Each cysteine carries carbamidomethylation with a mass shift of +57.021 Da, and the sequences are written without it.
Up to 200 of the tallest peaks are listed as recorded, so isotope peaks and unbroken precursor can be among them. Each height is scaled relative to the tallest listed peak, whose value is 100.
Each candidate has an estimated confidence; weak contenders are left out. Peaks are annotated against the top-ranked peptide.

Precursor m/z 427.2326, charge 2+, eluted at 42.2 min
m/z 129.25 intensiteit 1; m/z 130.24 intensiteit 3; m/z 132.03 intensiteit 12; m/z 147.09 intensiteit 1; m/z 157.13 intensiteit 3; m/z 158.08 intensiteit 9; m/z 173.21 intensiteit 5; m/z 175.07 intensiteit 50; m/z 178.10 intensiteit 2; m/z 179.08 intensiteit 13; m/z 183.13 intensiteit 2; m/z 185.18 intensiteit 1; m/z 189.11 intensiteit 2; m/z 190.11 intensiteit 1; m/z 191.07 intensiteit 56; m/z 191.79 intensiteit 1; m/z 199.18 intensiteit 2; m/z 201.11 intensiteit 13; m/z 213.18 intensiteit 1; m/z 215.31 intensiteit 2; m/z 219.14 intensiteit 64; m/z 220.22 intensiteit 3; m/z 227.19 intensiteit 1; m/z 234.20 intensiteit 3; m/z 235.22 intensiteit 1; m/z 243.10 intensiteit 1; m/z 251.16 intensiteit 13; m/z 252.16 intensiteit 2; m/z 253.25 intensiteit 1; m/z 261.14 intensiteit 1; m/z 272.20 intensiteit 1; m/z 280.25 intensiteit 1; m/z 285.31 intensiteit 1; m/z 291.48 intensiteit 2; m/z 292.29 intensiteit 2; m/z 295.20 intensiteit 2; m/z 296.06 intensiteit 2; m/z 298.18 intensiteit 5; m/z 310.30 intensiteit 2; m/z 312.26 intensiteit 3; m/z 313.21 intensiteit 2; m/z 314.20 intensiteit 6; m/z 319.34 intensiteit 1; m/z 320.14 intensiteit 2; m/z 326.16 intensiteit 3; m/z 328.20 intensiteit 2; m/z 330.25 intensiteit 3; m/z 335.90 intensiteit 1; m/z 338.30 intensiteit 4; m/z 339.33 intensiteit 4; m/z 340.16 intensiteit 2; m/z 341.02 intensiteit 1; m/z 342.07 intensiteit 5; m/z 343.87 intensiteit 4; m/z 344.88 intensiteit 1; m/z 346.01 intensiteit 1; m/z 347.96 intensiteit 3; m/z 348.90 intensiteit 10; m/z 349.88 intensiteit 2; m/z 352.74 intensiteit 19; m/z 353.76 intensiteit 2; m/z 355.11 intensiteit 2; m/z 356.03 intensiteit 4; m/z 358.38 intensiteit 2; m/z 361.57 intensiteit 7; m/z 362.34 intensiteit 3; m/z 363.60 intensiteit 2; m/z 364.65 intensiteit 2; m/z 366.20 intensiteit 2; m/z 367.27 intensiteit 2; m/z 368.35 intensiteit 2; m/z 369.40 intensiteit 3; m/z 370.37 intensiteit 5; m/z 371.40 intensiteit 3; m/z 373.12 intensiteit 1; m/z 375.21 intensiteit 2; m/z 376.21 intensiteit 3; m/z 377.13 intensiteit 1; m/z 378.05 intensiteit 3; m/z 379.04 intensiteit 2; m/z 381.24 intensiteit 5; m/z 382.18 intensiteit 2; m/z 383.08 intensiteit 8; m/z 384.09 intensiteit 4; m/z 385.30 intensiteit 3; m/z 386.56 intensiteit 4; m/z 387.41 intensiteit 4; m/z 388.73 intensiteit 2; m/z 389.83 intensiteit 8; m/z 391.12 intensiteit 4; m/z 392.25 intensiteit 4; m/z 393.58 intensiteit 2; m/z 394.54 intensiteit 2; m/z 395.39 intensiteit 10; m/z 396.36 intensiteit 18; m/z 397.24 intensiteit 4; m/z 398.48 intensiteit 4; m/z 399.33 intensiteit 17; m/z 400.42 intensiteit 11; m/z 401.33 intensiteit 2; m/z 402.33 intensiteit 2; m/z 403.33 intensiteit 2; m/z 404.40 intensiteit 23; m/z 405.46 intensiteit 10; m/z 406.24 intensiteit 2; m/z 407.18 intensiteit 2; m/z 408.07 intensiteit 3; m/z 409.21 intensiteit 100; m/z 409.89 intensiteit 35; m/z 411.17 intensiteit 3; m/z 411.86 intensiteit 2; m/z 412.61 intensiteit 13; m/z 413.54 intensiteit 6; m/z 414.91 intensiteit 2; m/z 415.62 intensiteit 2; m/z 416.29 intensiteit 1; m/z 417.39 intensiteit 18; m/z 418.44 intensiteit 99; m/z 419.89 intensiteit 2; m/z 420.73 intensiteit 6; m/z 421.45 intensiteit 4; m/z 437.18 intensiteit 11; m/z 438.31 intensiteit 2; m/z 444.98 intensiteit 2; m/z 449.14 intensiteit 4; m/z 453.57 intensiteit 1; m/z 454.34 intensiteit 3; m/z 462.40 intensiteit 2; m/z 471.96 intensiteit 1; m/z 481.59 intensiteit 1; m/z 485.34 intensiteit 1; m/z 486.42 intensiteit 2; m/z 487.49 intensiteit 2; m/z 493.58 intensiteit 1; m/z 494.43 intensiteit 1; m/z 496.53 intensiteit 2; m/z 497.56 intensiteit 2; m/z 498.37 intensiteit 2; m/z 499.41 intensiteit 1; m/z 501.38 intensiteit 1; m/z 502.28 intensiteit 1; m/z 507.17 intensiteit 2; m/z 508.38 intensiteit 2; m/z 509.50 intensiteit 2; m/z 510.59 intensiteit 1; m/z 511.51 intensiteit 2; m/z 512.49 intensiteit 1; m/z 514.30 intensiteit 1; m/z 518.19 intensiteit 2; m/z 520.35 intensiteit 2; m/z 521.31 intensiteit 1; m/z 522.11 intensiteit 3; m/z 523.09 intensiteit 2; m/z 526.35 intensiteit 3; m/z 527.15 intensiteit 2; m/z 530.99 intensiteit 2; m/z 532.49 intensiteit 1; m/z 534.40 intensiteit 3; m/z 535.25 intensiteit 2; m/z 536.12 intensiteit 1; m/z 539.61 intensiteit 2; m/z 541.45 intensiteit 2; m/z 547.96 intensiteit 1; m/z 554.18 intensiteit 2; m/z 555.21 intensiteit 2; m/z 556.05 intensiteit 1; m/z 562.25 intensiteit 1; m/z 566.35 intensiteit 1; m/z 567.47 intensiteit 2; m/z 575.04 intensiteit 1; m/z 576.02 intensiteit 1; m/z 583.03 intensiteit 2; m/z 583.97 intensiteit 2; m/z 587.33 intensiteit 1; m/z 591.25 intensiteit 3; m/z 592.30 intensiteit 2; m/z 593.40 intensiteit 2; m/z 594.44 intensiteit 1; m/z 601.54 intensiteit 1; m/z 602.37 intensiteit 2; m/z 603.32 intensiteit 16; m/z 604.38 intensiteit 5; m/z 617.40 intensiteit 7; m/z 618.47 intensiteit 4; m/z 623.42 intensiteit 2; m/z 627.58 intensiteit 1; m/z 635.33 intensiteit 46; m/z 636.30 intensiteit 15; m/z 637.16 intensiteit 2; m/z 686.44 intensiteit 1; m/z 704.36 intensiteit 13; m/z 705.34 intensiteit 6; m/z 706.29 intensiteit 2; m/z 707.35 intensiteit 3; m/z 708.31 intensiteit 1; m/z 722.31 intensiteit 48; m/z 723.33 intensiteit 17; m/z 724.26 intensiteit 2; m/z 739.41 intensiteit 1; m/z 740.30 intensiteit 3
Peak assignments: 132.03 y1, 201.11 y2-H2O, 219.14 y2, 251.16 b2, 409.21 a3, 418.44 precursor-H2O^2, 437.18 b3, 438.31 b3 M+1, 603.32 y5, 604.38 y5 M+1, 635.33 b5, 636.30 b5 M+1, 704.36 b6-H2O, 705.34 b6-H2O M+1, 722.31 b6, 723.33 b6 M+1
Plausible peptides: {"LHWPTSL": "99%"}
Mods: none
Formula: C41H60N10O10
Calculated monoisotopic mass: 852.4494 Da
Precursor error: +1.5 ppm
Share of listed intensity explained: 41%
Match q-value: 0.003

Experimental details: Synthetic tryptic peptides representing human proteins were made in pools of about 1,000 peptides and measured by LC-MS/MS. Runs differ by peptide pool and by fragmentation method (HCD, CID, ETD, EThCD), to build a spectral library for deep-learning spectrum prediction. Recorded with CID fragmentation (instrument: Orbitrap Fusion ETD). Fragment masses are of low resolution, good to about 0.5 m/z. Sample: chemically synthesised peptides.